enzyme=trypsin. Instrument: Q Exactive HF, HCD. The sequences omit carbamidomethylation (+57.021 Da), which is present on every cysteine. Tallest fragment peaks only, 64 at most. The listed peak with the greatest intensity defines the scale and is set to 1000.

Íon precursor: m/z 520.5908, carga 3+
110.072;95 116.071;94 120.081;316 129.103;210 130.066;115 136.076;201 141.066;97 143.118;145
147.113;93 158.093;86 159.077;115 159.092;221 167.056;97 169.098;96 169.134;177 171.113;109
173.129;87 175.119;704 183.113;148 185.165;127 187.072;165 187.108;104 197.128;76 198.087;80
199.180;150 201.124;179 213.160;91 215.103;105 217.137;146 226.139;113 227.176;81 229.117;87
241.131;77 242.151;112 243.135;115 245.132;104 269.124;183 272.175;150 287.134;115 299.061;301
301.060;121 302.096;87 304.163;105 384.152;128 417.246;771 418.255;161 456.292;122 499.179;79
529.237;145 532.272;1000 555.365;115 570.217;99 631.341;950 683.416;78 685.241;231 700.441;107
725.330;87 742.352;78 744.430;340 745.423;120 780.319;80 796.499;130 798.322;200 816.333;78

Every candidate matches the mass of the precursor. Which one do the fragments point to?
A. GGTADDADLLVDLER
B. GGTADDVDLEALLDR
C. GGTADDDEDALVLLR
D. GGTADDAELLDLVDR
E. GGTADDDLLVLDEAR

Final answer: A, GGTADDADLLVDLER. Matches (b and y ions) = 8 for A, 2 for B, 2 for C, 2 for D and 2 for E.

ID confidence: 99%
Fragment assignments:
532.272 → y4
631.341 → y5
417.246 → y3
175.119 → y1
744.430 → y6
685.241 → b8-H2O
798.322 → b9-H2O
269.124 → b4-H2O
201.124 → internal DL-CO
187.072 → internal AD
199.180 → internal LL-CO
384.152 → b5-H2O
185.165 → internal LV-CO
159.077 → internal GT
287.134 → b4
243.135 → internal LE
304.163 → y2
215.103 → internal VD
187.108 → internal VD-CO
570.217 → b7-H2O
141.066 → internal GT-H2O
213.160 → internal LV
229.117 → internal DL
302.096 → internal ADD
158.093 → y1-NH3
227.176 → internal LL
198.087 → b3-H2O
499.179 → b6-H2O
816.333 → b9